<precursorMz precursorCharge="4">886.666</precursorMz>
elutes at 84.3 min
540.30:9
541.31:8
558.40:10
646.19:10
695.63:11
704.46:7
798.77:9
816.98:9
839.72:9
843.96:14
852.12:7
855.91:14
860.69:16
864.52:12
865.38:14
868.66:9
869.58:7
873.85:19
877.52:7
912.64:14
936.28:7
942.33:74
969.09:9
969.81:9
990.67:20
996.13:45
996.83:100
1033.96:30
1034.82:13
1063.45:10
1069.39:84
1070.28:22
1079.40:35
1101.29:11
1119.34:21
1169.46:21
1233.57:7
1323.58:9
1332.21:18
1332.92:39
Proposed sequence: TAANSIYC[Carbamidomethyl]PTQTVAELDLMSGILHC[Carbamidomethyl]EDKDYK
Assignment confidence: probable, 90%
Runners-up: none
PTMs: carbamidomethylation on C8 and carbamidomethylation on C25; Chemical formula: C151H239N39O53S3; Calculated mass: 3542.6368 Da; Backbone bonds with an ion: 6 of 30; From protein: 26S proteasome regulatory subunit RPN6 (RPN6, Q12377); Protein positions: 203-233
Marked peaks:
540.30 b6-H2O or b10 2+
558.40 b6
852.12 b16-H2O 2+
912.64 y15 2+
969.09 y16 2+
996.13 y25 3+
1033.96 y17 2+ or y26 3+
1069.39 y18 2+
1079.40 b10
1169.46 y20 2+ or b22 2+
1233.57 y21 2+
1332.21 y23 2+

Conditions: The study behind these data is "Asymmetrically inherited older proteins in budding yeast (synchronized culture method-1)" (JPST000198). The sample was sourced from Saccharomyces cerevisiae. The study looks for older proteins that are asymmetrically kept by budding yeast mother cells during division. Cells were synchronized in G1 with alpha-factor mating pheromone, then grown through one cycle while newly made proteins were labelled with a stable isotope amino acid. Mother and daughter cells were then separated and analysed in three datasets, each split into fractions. Conditions of this sample: material: daughter cells; treatment: alpha-factor synchronization; time: one cell cycle after G1 release; fraction: fraction 4. The proteins were cleaved with trypsin. Instrument: LTQ Orbitrap. Fragment masses are of low resolution, good to about 0.5 m/z.